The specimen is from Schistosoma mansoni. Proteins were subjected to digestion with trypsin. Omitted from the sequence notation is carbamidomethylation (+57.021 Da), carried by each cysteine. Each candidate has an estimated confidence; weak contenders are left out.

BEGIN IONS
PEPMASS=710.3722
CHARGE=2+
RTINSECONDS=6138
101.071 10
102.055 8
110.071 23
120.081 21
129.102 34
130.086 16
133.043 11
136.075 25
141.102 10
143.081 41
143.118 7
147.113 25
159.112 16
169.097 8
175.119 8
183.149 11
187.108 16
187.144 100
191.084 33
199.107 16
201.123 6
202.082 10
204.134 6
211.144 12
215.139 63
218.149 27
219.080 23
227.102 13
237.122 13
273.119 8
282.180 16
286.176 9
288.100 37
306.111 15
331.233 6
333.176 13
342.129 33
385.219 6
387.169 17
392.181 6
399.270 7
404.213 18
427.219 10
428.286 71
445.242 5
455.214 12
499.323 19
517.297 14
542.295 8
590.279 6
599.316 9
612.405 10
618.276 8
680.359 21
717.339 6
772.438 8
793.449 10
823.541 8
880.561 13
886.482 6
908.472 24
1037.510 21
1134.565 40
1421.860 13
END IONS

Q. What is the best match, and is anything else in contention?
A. TLAPEDIYLAGEK (prob. 99%)

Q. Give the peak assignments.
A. {"imm. E": 102.055, "y1-H2O": 129.102, "y1-NH3": 130.086, "imm. Y": 136.075, "y1": 147.113, "a2": 187.144, "b2": 215.139, "int. LAP": 282.180, "b3": 286.176, "y3": 333.176, "int. PED": 342.129, "int. DIY": 392.181, "y4": 404.213, "int. PEDI": 455.214, "y5": 517.297, "int. PEDIY": 618.276, "y6": 680.359, "y7": 793.449, "y8": 908.472, "y9": 1037.510, "y10": 1134.565}